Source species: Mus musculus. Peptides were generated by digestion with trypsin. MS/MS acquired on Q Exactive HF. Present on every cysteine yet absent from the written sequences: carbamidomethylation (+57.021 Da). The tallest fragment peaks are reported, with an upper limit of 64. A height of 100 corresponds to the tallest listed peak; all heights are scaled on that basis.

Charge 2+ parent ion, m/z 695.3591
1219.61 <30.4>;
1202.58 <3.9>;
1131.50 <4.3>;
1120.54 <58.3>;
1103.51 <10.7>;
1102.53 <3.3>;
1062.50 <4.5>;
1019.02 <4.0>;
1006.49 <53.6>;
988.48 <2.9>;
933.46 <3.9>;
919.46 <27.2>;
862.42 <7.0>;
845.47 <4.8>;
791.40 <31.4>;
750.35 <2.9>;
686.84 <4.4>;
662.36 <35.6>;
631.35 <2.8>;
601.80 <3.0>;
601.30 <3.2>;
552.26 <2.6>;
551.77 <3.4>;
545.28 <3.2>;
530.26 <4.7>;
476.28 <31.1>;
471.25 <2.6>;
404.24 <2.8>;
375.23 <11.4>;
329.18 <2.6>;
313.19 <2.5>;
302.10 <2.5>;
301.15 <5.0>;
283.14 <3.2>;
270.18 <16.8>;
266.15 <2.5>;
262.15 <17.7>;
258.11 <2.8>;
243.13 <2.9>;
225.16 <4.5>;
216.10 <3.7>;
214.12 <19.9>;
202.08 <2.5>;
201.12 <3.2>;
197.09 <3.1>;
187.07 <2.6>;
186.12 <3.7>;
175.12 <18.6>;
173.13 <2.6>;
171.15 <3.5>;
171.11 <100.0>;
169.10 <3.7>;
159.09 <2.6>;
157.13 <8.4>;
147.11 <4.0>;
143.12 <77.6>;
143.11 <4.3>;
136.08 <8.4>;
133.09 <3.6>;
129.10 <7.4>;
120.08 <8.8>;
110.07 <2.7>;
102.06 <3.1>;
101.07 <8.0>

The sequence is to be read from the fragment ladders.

Precursor: m/z 695.3591; charge: 2+; neutral mass: 1388.704 Da.

Reading from the C-terminal end, the y series starts at water plus a proton (19.018):
y1 175.12: +156.10 = R
y2 262.15: +87.03 = S
y3 375.23: +113.08 = L/I
y4 476.28: +101.05 = T
y5 662.36: +186.08 = W
y6 791.40: +129.04 = E
y7 919.46: +128.06 = Q
y8 1006.49: +87.03 = S
y9 1120.54: +114.05 = N
y10 1219.61: +99.07 = V
MH+ - last y ion: 170.10 = a gap consistent with A + V, or G + L/I

b ions in order from the N-terminus, measured from a proton (1.007):
b2 171.11: +170.10 = a gap consistent with A + V, or G + L/I
b3 270.18: +99.07 = V
b5 471.25: +201.07 = a gap consistent with N + S

That gives [170.10]VNSQEWTLSR; these steps do not settle the rest. Any L could be I.

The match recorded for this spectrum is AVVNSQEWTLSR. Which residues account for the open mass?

Gap 170.10 -> AV (170.106)
Total: 1388.705 Da calculated, 1388.704 Da from the precursor.

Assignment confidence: confident
Fragment annotation: Imm-Q 101.07; Imm-E 102.06; a2 143.12; Imm-W 159.09; b2 171.11; LS-28 internal 173.13; y1 175.12; VN-28 internal 186.12; LS internal 201.12; NS internal 202.08; VN internal 214.12; SQ internal 216.10; QE internal 258.11; y2 262.15; b3 270.18; VNS-18 internal 283.14; VNS internal 301.15; VVN internal 313.19; y3 375.23; b5 471.25; y4 476.28; EWTL internal 530.26; y9-18^2 551.77; y9-17^2 552.26; y10-18^2 601.30; y10-17^2 601.80; y5 662.36; y6 791.40; y7 919.46; y8-18 988.48; y8 1006.49; y9-18 1102.53; y9-17 1103.51; y9 1120.54; y10-17 1202.58; y10 1219.61